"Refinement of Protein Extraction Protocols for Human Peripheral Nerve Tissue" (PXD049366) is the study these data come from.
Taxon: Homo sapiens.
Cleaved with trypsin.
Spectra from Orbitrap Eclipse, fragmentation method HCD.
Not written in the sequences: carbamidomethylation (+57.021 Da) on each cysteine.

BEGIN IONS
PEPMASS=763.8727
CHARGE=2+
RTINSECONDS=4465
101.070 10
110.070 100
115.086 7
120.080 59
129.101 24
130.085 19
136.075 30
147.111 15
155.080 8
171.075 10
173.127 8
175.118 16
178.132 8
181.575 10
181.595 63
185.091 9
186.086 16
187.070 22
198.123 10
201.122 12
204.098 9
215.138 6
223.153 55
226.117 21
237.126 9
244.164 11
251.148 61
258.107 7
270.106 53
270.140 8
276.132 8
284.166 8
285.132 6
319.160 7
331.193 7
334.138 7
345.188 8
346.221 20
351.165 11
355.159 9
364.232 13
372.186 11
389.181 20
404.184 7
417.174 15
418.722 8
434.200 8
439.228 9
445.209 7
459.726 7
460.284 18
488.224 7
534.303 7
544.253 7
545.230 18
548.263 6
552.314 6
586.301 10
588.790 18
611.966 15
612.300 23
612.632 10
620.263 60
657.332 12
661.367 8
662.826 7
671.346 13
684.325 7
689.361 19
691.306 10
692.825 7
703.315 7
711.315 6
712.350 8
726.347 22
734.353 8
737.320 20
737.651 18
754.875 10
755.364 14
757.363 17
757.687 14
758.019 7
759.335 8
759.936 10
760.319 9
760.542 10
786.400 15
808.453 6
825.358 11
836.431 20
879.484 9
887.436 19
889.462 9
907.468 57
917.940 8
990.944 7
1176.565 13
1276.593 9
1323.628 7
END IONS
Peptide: HLISTHFAPGDFQG
Est. probability: 99%
Calculated mass: 1525.7314 Da
Mass error: -0.3 ppm
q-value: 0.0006
Species: Homo sapiens
Precursor neutral mass: 1525.731 Da
Termini: one end was not made by the enzyme
Order taken from the database: H1-L2, S4-T5, P9-D11
Marked peaks: y2 (204.098), y3 (351.165), y6 (620.263), y7 (691.306), y9++ (488.224), y12 (1276.593), b2 (251.148), b3 (364.232), b5 (552.314), b6 (689.361), b7 (836.431), b7++ (418.722), b8 (907.468), b11 (1176.565), b11++ (588.790), b12 (1323.628), b13++ (726.347), y2-H2O (186.086), y2-NH3 (187.070), y3-NH3 (334.138), b3-H2O (346.221), b5-H2O (534.303), b6-H2O (671.346), b8-H2O (889.462), a2 (223.153), precursor-H2O++ (754.875), precursor-NH3++ (755.364), int. PG (155.080), int. IS-CO (173.127), int. IS (201.122), int. APG (226.117), int. PGD (270.106), int. FQ (276.132), int. HF (285.132), int. PGDF (417.174), int. ISTH (439.228), int. PGDFQ (545.230), Imm-Q (101.070), Imm-H (110.070), Imm-F (120.080)